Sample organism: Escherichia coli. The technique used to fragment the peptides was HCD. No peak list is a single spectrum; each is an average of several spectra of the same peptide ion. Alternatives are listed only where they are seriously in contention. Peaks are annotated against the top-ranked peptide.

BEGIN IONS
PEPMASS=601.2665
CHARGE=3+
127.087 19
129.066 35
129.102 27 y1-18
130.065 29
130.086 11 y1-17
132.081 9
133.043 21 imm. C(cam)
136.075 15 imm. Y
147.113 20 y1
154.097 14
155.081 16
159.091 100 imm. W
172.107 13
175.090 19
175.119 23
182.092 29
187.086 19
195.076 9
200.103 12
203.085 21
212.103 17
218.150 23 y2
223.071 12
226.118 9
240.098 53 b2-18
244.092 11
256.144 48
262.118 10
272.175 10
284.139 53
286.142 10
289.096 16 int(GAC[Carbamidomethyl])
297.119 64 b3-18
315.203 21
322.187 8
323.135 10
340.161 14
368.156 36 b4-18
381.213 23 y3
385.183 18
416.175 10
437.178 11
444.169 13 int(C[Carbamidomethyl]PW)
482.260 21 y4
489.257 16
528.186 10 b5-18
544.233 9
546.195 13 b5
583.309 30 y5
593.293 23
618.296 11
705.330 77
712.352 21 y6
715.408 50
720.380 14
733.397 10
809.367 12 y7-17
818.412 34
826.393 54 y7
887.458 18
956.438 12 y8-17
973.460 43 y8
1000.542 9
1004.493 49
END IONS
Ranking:
* EQGAC[Carbamidomethyl]PWFNETTYAK (99%)
Mods: carbamidomethylation on C5 | Calculated mass: 1800.7777 Da | Cleavages seen: 9 of 14 | Species: Escherichia coli | Stretches of unproven order: E1-C5, P6-W7